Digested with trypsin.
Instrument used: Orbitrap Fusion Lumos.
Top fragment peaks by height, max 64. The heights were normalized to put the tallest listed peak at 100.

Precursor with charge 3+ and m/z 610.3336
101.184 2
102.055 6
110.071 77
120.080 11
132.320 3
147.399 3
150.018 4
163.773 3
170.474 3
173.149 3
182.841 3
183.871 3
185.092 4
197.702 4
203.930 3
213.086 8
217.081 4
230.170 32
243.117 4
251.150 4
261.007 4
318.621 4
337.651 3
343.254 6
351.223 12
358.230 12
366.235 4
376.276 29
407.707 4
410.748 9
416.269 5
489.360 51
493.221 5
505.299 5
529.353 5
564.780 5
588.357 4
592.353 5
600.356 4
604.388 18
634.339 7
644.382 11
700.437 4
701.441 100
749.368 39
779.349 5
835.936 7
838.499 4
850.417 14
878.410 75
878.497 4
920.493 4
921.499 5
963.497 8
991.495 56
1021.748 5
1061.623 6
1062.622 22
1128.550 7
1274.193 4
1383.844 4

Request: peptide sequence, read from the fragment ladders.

The precursor's neutral mass is 1827.979 Da, given m/z 610.3336 and charge 3+.

y series, C-terminal residue first, counted from water plus a proton (19.018):
y1 376.276: +357.258 = K(+229.16)
y2 489.360: +113.084 = L/I
y3 604.388: +115.028 = D
y4 701.441: +97.053 = P
y5 838.499: +137.058 = H
Step from the final y ion to the whole peptide (MH+): 990.49 = residues left unassigned

b ions in order from the N-terminus, measured from a proton (1.007):
b1 358.230: +357.223 = Q with the terminal +229.16
b2 505.299: +147.069 = F
b3 634.339: +129.040 = E
b4 749.368: +115.029 = D
b5 878.410: +129.042 = E
b6 991.495: +113.085 = L/I
b7 1128.550: +137.055 = H

Matched to [TMT6plex]-QFEDELHPDLK[TMT6plex], 1827.977 Da calc. Note that the steps do not separate L from I.

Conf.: almost certain, 99%
Labelled peaks: 376.28 y1 | 489.36 y2 | 604.39 y3 | 701.44 y4 | 351.22 y4^2 | 838.50 y5 | 358.23 b1 | 505.30 b2 | 634.34 b3 | 749.37 b4 | 878.41 b5 | 991.50 b6 | 1128.55 b7 | 564.78 b7^2 | 410.75 y5-18^2 | 1062.62 y7-18 | 850.42 a5 | 963.50 a6 | 185.09 int. PD-28 | 213.09 int. PD | 251.15 int. LH | 102.06 imm. E | 110.07 imm. H | 120.08 imm. F | 230.17 whole tag